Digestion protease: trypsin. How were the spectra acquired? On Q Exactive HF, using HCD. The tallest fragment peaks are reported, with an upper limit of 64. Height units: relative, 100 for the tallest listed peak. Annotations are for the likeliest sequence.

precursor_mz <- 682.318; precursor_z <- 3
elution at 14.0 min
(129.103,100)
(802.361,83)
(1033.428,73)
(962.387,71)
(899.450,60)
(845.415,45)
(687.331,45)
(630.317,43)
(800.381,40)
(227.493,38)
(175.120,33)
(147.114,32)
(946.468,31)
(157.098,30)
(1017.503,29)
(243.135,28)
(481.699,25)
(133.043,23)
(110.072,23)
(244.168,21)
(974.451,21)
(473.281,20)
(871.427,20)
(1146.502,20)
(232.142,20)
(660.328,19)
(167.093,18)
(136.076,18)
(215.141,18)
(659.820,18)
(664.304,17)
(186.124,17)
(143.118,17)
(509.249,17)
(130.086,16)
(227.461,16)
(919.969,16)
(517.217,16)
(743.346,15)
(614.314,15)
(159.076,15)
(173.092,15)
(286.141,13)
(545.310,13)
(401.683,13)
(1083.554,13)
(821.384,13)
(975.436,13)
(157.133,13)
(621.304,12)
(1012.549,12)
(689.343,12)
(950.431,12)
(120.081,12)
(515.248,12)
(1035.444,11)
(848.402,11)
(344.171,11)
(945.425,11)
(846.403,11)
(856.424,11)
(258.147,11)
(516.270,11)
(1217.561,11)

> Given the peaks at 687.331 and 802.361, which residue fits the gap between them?
Observed 115.030, residue mass 115.027, matched to asparagine (N) with deamidation.

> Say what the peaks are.
y1: 175.120
y2: 232.142
y4: 516.270
y5: 630.317
y6: 687.331
y6++: 344.171
y7: 802.361
y7++: 401.683
y8: 962.387
y8++: 481.699
y9: 1033.428
y9++: 517.217
y10: 1146.502
b2: 157.098
b3: 286.141
b8: 800.381
b9: 899.450
b10: 1012.549
a2: 129.103
a3: 258.147
int GK: 186.124
imm H: 110.072
imm F: 120.081
imm C(cam): 133.043

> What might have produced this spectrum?
GVEEGKAEVIAC[+57.0215]N[+0.9840]GNFHGR (prob. 0.99)